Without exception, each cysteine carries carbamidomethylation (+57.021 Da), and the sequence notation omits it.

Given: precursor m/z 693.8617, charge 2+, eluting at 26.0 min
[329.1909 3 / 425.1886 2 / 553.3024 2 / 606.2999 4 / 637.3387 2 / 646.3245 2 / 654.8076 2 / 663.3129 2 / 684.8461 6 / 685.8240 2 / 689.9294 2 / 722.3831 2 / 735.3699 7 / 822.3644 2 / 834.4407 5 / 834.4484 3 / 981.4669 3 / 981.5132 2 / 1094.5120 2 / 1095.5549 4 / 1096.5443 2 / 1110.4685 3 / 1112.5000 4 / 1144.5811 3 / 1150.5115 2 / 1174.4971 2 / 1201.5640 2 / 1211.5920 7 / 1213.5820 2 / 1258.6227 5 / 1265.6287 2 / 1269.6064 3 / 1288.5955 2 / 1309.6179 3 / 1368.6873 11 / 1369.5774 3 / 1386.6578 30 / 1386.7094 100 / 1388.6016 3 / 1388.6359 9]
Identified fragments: 646.3245 -> y5-H2O; 684.8461 -> precursor-H2O++; 735.3699 -> y6; 834.4407 -> y7; 981.4669 -> b8; 981.5132 -> y8; 1094.5120 -> b9-H2O; 1095.5549 -> y9; 1112.5000 -> b9; 1258.6227 -> y10; 1386.7094 -> precursor
Leading candidate: KYNFVAEEMKK [90%]
Error: +5.4 ppm
Intensity explained: 54%
Bond coverage: 7 of 10
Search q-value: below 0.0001
Measured neutral mass: 1385.709 Da
Order taken from the database: A6-E8

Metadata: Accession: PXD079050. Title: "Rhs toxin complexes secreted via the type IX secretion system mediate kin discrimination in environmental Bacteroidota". Sampled organism(s): Chryseobacterium nematophagum. Recorded for this sample: material: culture supernatant (secreted proteins); time: overnight culture; extract: TCA precipitation. Proteolysis: trypsin. The spectra were recorded on timsTOF HT.